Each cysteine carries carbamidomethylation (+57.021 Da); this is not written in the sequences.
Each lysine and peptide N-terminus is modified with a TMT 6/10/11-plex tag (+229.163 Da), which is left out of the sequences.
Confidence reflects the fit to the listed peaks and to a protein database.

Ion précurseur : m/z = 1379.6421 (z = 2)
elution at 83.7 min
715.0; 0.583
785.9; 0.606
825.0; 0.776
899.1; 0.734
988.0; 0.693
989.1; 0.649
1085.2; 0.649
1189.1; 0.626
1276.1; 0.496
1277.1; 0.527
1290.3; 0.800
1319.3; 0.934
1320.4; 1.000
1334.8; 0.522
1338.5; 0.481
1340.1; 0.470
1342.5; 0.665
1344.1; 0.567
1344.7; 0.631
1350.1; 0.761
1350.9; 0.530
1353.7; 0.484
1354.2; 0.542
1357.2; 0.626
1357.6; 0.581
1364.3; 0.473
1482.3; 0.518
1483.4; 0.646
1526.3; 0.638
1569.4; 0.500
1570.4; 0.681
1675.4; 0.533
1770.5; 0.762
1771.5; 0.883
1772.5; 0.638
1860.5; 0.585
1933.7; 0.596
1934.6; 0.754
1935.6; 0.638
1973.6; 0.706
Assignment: GTCNYYSNSYSFWLASLNPER (prob. 99%)
Chemical formula: C121[13C]4H177N30[15N]O38S; Theoretical neutral mass: 2757.2696 Da; Share of listed intensity explained: 42%; Species: Homo sapiens; Observed mass: 2757.270 Da; Order not shown by the fragments: G1-Y5, S7-N8, S16-R21
Assigned peaks: 1319.3 y11, 1771.5 y15 isotope, 825.0 b5, 1770.5 y15, 1934.6 y16 isotope, 899.1 y8, 988.0 b6, 1085.2 y9, 1526.3 b11, 1189.1 b8, 785.9 y7, 1933.7 y16, 715.0 y6, 1482.3 y12, 1569.4 y13, 1276.1 b9

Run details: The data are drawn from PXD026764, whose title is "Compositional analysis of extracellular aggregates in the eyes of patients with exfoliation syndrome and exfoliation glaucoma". Organism(s): Homo sapiens. Sample details: material: lens capsule; fraction: 40% acetonitrile elution step. Digestion enzyme: trypsin. The measurements used Orbitrap Fusion as the mass spectrometer and CID for fragmentation. Fragments were measured at unit resolution, so match them within 0.5 m/z.